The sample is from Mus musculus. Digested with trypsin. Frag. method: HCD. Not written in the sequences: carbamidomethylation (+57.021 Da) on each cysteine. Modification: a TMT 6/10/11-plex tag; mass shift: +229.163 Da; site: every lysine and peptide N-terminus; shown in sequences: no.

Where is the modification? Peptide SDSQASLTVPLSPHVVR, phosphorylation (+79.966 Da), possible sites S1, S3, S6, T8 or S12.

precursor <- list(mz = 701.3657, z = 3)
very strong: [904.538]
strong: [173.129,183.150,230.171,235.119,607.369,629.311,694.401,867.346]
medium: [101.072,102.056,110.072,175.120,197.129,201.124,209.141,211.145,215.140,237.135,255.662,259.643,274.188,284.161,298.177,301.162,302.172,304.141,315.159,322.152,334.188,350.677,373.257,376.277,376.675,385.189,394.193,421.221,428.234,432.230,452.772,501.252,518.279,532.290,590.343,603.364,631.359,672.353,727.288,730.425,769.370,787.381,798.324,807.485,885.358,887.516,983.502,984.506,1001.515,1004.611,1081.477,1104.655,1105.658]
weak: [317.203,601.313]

The modification is located at S3, i.e. SDS(+79.97)QASLTVPLSPHVVR. b1 at 317.203 and b2 at 432.230: consistent with S3, not with S1. There is a fit between b4 at 727.288 and b5 at 798.324 and S3, and none between b4 at 727.288 and b5 at 798.324 and S6. b4 at 727.288, b5 at 798.324 and y10 at 1104.655 will fit S3 but will not fit T8.

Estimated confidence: confident
Fragment matches: 175.120 -> y1; 274.188 -> y2; 373.257 -> y3; 255.662 -> y4²⁺; 607.369 -> y5; 694.401 -> y6; 807.485 -> y7; 904.538 -> y8; 452.772 -> y8²⁺; 1104.655 -> y10; 317.203 -> b1; 432.230 -> b2; 727.288 -> b4; 798.324 -> b5; 885.358 -> b6; 590.343 -> y5-NH3; 887.516 -> y8-NH3; 501.252 -> b3-H3PO4; 629.311 -> b4-H3PO4; 787.381 -> b6-H3PO4; 867.346 -> b6-H2O; 1001.515 -> b8-H3PO4; 1081.477 -> b8-H2O; 173.129 -> SL-CO internal; 183.150 -> PL-CO internal; 197.129 -> VP internal; 201.124 -> SL internal; 209.141 -> HV-CO internal; 211.145 -> PL internal; 215.140 -> LT internal; 235.119 -> PH internal; 237.135 -> HV internal; 284.161 -> SLT-H2O internal; 298.177 -> TVP internal; 302.172 -> SLT internal; 304.141 -> SPH-H2O internal; 322.152 -> SPH internal; 334.188 -> PHV internal; 421.221 -> SPHV internal; 532.290 -> PLSPH internal; 631.359 -> PLSPHV internal; 101.072 -> imm. Q; 110.072 -> imm. H; 230.171 -> intact tag; 1105.658 -> y10 isotope